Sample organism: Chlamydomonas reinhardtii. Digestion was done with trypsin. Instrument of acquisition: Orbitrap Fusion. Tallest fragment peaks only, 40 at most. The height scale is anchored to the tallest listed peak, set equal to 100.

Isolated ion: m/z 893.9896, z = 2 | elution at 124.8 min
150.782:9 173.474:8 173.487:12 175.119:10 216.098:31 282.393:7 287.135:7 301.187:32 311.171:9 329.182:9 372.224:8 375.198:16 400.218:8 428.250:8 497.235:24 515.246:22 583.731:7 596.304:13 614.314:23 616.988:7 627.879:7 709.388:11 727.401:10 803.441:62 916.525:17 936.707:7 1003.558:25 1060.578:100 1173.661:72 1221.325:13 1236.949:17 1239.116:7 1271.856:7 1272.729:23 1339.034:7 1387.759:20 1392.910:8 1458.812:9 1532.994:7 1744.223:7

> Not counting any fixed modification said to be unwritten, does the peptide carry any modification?
None.

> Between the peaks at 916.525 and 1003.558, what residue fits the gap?
The interval measures 87.033 and matches serine (S), residue mass 87.032.

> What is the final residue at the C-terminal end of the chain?
That is arginine (R).

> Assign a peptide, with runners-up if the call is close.
TGGLADVLGSLPFALAER, probability 0.99

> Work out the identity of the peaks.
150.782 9 unknown
173.474 8 unknown
173.487 12 unknown
175.119 10 y1
216.098 31 b3
282.393 7 unknown
287.135 7 y2-NH3
301.187 32 a4
311.171 9 b4-H2O
329.182 9 b4
372.224 8 a5
375.198 16 y3
400.218 8 b5
428.250 8 unknown
497.235 24 b6-H2O
515.246 22 b6
583.731 7 unknown
596.304 13 b7-H2O
614.314 23 b7
616.988 7 unknown
627.879 7 unknown
709.388 11 b8-H2O
727.401 10 b8
803.441 62 y7
916.525 17 y8
936.707 7 unknown
1003.558 25 y9
1060.578 100 y10
1173.661 72 y11
1221.325 13 unknown
1236.949 17 unknown
1239.116 7 unknown
1271.856 7 unknown
1272.729 23 y12
1339.034 7 unknown
1387.759 20 y13
1392.910 8 unknown
1458.812 9 unknown
1532.994 7 unknown
1744.223 7 unknown

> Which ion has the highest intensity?
The peak at m/z 1060.578 belongs to y10, i.e. the last 10 residues (GSLPFALAER), charge 1+.

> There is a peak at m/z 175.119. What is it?
The identity of the m/z 175.119 peak is y1: the last residue (R), charge 1+.

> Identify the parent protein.
Starch synthase catalytic domain-containing protein (CHLRE_04g215150v5, A0A2K3DTR9), residues 104 to 121.